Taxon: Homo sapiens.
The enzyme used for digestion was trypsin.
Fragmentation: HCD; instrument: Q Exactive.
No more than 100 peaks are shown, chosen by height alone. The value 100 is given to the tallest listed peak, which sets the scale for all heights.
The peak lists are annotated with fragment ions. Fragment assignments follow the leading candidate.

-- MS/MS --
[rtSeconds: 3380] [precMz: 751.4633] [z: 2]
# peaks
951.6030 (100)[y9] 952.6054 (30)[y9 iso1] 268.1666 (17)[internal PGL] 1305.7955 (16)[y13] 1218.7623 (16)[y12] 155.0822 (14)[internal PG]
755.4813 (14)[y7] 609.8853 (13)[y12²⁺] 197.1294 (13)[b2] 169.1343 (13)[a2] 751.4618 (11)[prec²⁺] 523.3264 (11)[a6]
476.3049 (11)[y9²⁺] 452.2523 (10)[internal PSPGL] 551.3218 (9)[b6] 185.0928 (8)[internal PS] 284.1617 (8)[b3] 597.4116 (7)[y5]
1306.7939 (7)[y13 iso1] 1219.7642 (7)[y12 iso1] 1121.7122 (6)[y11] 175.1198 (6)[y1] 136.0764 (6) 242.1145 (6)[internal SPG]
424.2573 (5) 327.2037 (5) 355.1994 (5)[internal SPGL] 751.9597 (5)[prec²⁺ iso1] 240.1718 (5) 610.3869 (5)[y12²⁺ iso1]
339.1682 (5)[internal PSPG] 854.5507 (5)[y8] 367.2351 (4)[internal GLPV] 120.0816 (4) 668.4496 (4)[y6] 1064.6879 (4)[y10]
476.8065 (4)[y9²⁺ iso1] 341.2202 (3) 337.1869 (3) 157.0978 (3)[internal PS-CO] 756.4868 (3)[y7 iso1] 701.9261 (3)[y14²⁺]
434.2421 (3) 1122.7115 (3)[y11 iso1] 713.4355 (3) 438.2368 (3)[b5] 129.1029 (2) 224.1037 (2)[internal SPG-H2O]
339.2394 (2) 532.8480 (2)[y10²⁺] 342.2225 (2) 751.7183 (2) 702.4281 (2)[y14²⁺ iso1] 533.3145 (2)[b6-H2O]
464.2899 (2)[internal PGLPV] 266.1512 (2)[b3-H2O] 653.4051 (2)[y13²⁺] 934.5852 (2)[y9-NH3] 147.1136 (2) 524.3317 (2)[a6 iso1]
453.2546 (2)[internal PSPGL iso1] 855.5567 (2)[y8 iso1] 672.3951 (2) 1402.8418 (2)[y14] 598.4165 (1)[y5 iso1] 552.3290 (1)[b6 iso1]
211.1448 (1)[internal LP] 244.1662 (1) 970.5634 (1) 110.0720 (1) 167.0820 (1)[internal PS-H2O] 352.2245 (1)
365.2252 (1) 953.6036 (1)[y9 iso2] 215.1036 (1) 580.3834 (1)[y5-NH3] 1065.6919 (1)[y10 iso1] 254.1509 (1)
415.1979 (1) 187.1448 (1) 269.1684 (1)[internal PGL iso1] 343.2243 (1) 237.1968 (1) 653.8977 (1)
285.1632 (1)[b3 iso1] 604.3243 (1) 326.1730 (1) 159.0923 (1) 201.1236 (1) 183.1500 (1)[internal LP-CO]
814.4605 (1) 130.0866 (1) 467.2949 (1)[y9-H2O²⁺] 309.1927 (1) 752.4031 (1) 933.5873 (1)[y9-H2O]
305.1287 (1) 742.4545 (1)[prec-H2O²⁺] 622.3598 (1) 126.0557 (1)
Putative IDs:
#1 VPSPGLPVSAPILVR, firm, 99%
Modified residues: none | Calculated mass: 1500.9028 Da | Intensity explained: 86% | Bond coverage: 11 of 14 | From protein: Cyclic GMP-AMP synthase (CGAS, Q8N884) | Peptide ends: one end was not made by the enzyme